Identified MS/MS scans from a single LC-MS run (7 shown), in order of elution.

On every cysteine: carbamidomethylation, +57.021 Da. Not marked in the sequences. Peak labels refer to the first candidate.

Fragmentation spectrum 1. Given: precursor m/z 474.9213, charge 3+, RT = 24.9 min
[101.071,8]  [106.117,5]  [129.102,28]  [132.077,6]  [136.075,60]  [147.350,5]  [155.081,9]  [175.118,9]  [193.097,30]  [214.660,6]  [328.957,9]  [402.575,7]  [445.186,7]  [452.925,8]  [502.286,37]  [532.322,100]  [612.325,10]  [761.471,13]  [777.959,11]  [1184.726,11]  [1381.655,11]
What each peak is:
* 101.071 = a(1)
* 136.075 = immonium Y
* 175.118 = y(1)
* 502.286 = y(9)++
* 532.322 = y(4)
* 612.325 = y(11)++
Interpretation: QAGYGGQTKPIFR
P(correct): 90%
Bonds covered: 4 of 12
From protein: Chromosome undetermined scaffold_126, whole genome shotgun sequence (GSPATT00021462001, A0BT15)
Protein's organism: Paramecium tetraurelia

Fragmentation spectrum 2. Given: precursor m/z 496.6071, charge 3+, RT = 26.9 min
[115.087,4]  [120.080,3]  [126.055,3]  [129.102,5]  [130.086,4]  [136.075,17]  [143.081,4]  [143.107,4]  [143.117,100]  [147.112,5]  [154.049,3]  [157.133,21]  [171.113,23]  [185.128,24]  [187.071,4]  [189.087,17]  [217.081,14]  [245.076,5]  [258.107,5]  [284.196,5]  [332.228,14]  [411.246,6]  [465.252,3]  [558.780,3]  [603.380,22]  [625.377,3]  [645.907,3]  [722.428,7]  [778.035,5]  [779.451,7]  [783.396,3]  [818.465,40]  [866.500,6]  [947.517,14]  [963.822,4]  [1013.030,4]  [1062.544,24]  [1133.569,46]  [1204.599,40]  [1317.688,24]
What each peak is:
* 115.087 = AA-CO internal
* 129.102 = y(1)-H2O
* 130.086 = y(1)-NH3
* 143.081 = AA internal
* 143.117 = a(2)
* 147.112 = y(1)
* 157.133 = LA-CO internal
* 171.113 = b(2)
* 185.128 = LA internal
* 187.071 = AD internal
* 245.076 = DE internal
* 258.107 = AAD internal
* 284.196 = b(3)
* 332.228 = y(3)
* 465.252 = y(9)-H2O++
* 558.780 = y(11)-NH3++
* 603.380 = y(6)
* 818.465 = y(8)
* 947.517 = y(9)
* 1062.544 = y(10)
* 1133.569 = y(11)
* 1204.599 = y(12)
* 1317.688 = y(13)
Interpretation: GILAADESQGTIGKK
P(correct): 99%
Bonds covered: 9 of 14
Another precursor seems to contribute: SEYDESGPTIVHR (3+), giving b(2) 217.081, y(3) 411.246, y(5) 625.377, y(6) 722.428, y(7) 779.451

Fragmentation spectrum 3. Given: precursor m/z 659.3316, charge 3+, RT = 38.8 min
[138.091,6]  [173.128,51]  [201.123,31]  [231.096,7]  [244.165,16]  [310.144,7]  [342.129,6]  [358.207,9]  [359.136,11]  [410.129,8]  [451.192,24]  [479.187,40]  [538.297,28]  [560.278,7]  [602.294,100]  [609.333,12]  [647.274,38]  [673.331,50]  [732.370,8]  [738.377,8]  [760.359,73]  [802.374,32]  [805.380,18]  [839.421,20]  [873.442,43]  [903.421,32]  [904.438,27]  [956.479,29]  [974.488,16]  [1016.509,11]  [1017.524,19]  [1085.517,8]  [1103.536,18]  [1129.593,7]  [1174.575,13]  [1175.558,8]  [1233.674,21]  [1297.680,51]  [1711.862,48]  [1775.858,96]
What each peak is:
* 173.128 = a(2)
* 201.123 = b(2)
* 231.096 = TE internal
* 244.165 = y(2)
* 342.129 = PED internal
* 358.207 = y(3)
* 359.136 = PM(+15.99)N internal
* 479.187 = PEDH internal
* 538.297 = y(5)-CH4SO
* 602.294 = y(5)
* 609.333 = y(6)-CH4SO
* 647.274 = PEDHPA internal
* 673.331 = y(6)
* 738.377 = y(7)-CH4SO
* 802.374 = y(7)
* 839.421 = y(8)-CH4SO
* 903.421 = y(8)
* 1016.509 = y(9)
* 1129.593 = y(10)
* 1233.674 = y(12)-CH4SO
* 1297.680 = y(12)
* 1711.862 = y(16)-CH4SO
* 1775.858 = y(16)
Interpretation: VTPEDHPALLTEAPM(+15.99)NPK
P(correct): 99%
Bonds covered: 10 of 17

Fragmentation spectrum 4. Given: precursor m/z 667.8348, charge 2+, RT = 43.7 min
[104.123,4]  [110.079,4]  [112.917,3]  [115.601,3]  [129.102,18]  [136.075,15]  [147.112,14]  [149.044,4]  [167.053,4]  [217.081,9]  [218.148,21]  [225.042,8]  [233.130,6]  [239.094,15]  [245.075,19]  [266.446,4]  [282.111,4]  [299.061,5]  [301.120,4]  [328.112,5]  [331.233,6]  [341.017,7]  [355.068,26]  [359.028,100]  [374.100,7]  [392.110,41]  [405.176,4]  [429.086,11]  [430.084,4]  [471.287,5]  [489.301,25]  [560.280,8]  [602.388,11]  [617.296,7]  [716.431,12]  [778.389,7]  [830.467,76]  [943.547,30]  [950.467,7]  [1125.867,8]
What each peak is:
* 129.102 = y(1)-H2O
* 147.112 = y(1)
* 217.081 = a(2)
* 218.148 = y(2)
* 245.075 = b(2)
* 328.112 = b(3)-CH4SO
* 331.233 = y(3)
* 374.100 = b(3)-H2O
* 392.110 = b(3)
* 471.287 = y(5)-H2O
* 489.301 = y(5)
* 602.388 = y(6)
* 716.431 = y(7)
* 830.467 = y(8)
* 943.547 = y(9)
Interpretation: DEM(+15.99)INNLGTIAK
P(correct): 99%
Bonds covered: 9 of 11

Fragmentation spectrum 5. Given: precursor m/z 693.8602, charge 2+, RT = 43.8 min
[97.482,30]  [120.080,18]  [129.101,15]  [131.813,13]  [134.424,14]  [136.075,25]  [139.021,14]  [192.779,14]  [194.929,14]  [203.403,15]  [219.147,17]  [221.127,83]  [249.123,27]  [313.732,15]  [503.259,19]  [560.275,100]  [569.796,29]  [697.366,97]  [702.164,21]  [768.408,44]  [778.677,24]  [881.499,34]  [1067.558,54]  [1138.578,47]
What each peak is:
* 120.080 = immonium F
* 221.127 = a(2)
* 249.123 = b(2)
* 569.796 = y(11)++
* 697.366 = y(6)
* 768.408 = y(7)
* 881.499 = y(8)
* 1067.558 = y(10)
* 1138.578 = y(11)
Interpretation: TFAGELAHNLSAR
P(correct): 90%
Bonds covered: 5 of 12

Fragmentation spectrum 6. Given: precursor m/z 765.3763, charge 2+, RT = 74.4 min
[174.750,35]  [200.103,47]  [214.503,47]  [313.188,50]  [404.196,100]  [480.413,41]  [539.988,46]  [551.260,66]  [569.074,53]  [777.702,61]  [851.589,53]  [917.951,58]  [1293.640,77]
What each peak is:
* 200.103 = b(3)
* 313.188 = b(4)
* 404.196 = y(3)
* 551.260 = y(4)
Interpretation: AAGLIGDAYFFPCK
P(correct): 90%
Bonds covered: 4 of 13

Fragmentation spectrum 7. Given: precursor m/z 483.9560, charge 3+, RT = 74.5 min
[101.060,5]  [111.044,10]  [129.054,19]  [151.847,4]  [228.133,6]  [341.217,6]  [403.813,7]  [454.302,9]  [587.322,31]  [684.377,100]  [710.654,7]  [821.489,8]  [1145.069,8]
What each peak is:
* 228.133 = b(2)
* 341.217 = b(3)
* 454.302 = b(4)
* 587.322 = y(6)
* 684.377 = y(7)
Interpretation: LNLLQLAPGGQLGR
P(correct): 90%
Bonds covered: 5 of 13
From protein: Large ribosomal subunit protein uL4 (GSPATT00023827001, Q3SEA6)
Protein's organism: Paramecium tetraurelia

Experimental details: Source organism: Paramecium tetraurelia. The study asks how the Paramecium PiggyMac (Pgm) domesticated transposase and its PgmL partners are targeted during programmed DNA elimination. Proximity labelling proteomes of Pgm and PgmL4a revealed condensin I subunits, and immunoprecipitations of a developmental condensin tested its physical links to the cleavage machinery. Digestion protease: trypsin. Mass spectrometer used: timsTOF Pro 2.